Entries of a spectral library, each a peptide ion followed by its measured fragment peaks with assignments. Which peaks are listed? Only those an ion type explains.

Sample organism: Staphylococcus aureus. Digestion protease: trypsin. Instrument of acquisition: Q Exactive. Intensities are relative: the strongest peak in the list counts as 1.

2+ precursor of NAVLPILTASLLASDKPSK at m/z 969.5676
• 158.092,0.03 a2
• 183.149,0.03 LP-CO internal
• 186.087,0.11 b2
• 211.144,0.03 LP internal
• 257.160,0.09 a3
• 285.155,0.61 b3
• 324.228,0.04 LPI internal
• 331.198,0.04 y3
• 398.239,0.08 b4
• 459.291,0.06 y4
• 495.292,0.03 b5
• 583.346,0.03 PILTAS internal
• 661.350,0.05 y6
• 732.387,0.06 y7
• 845.469,0.07 y8
• 958.558,0.03 y9
• 961.061,0.04 precursor-NH3(2+)
• 1045.584,0.10 y10
• 1116.626,0.08 y11
• 1217.671,0.18 y12
• 1330.755,0.14 y13
• 1443.843,0.05 y14
• 1522.883,0.02 y15-H2O
• 1540.891,1.00 y15
• 1653.976,0.25 y16
Match probability: 0.98

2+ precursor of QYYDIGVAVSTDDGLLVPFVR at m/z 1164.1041
• 136.075,0.13 Y immonium
• 279.097,0.11 YD internal
• 292.128,0.06 b2
• 438.164,0.07 b3-NH3
• 442.159,0.16 YYD internal
• 455.191,0.08 b3
• 518.307,1.00 y4
• 552.207,0.22 b4-H2O
• 570.218,0.18 b4
• 617.375,0.17 y5
• 666.276,0.09 b5-NH3
• 723.298,0.17 b6-NH3
• 730.458,0.10 y6
• 839.396,0.08 b7
• 900.562,0.31 y8
• 910.427,0.09 b8
• 1015.595,0.09 y9
• 1231.665,0.07 y11
• 1318.695,0.43 y12
• 1417.770,0.22 y13
• 1488.795,0.41 y14
• 1587.860,0.12 y15
• 1644.887,0.44 y16
Match probability: 0.99

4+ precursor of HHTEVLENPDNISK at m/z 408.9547
• 129.102,0.08 y1-H2O
• 130.086,0.05 y1-NH3
• 147.112,0.06 y1
• 185.092,0.03 PD-CO internal
• 200.139,0.04 NI-CO internal
• 213.086,0.08 PD internal
• 215.139,0.03 LE-CO internal
• 226.082,0.07 EN-H2O internal
• 228.134,0.03 NI internal
• 230.077,0.06 DN internal
• 234.144,0.24 y2
• 239.113,0.03 HT internal
• 243.133,0.07 LE internal
• 244.092,0.03 EN internal
• 253.110,0.05 b4(2+)
• 275.124,0.24 b2
• 315.165,0.03 y11(4+)
• 327.129,0.15 NPD internal
• 343.160,0.02 DNI internal
• 347.228,0.07 y3
• 357.176,0.02 LEN internal
• 368.155,0.03 HTE internal
• 376.172,0.04 b3
• 440.212,0.04 PDNI internal
• 444.246,0.05 y4-NH3
• 461.271,0.19 y4
• 467.224,0.06 b12(3+)
• 487.202,0.04 b4-H2O
• 505.214,0.30 b4
• 527.245,0.03 PDNIS internal
• 558.283,0.07 y5-H2O
• 576.294,0.31 y5
• 586.272,0.14 b5-H2O
• 604.282,1.00 b5
• 655.339,0.07 y6-H2O
• 673.349,0.50 y6
• 689.372,0.06 a6
• 699.354,0.08 b6-H2O
• 717.366,0.38 b6
• 828.399,0.03 b7-H2O
• 846.409,0.22 b7
• 943.424,0.03 b8-NH3
• 960.450,0.05 b8
Match probability: 0.99

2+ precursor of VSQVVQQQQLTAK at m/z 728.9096
• 129.102,0.05 y1-H2O
• 130.086,0.04 y1-NH3
• 147.113,0.11 y1
• 159.112,0.04 a2
• 169.097,0.05 b2-H2O
• 171.149,0.05 VV-CO internal
• 199.144,0.07 VV internal
• 216.098,0.28 SQ internal
• 218.150,0.19 y2
• 228.134,0.19 QV internal
• 257.124,0.10 QQ internal
• 297.155,0.51 b3-H2O
• 315.166,0.77 b3
• 319.197,0.36 y3
• 327.202,0.06 QVV internal
• 356.193,0.04 VQQ internal
• 385.182,0.10 QQQ internal
• 386.239,0.17 a4
• 396.224,0.13 b4-H2O
• 414.234,0.72 b4
• 432.281,0.23 y4
• 495.292,0.04 b5-H2O
• 542.330,0.03 y5-H2O
• 560.338,0.17 y5
• 641.359,0.06 b6
• 671.368,0.10 y6-NH3
• 688.398,0.29 y6
• 769.420,0.04 b7
• 799.431,0.19 y7-NH3
• 816.456,0.40 y7
• 879.468,0.04 b8-H2O
• 897.480,0.04 b8
• 926.504,0.13 y8-H2O
• 927.491,0.31 y8-NH3
• 944.515,0.76 y8
• 1026.554,0.09 y9-NH3
• 1043.583,1.00 y9
• 1125.628,0.06 y10-NH3
• 1142.651,0.44 y10
• 1252.697,0.16 y11-H2O
• 1357.741,0.03 y12
Match probability: 0.99